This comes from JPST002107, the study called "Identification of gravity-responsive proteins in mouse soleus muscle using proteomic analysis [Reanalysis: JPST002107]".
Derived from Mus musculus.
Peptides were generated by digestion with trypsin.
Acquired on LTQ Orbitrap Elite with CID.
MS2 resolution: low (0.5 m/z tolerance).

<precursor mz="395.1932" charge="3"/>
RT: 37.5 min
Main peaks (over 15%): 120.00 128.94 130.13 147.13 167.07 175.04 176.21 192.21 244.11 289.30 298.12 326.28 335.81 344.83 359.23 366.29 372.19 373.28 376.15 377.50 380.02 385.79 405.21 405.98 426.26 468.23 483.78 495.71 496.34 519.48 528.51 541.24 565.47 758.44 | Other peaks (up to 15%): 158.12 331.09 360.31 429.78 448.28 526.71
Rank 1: (+57.02)-HMGLFDHAAK, probability 0.70; alternatively H(+57.02)MGLFDHAAK, probability 0.15
Protein: Isocitrate dehydrogenase [NAD] subunit alpha, mitochondrial (Idh3a, Q9D6R2)
Neutral mass: 1182.558 Da
Interpreted peaks (top candidate):
- 120.00: Imm-F
- 147.13: y1
- 167.07: a1
- 192.21: b3 2+
- 289.30: y3
- 298.12: a2
- 326.28: b2
- 344.83: y6 2+
- 380.02: b6 2+
- 426.26: y4
- 429.78: y8 2+
- 448.28: b7 2+
- 468.23: a4
- 483.78: b8 2+
- 495.71: y9 2+
- 496.34: b4
- 519.48: b9 2+
- 541.24: y5
- 758.44: b6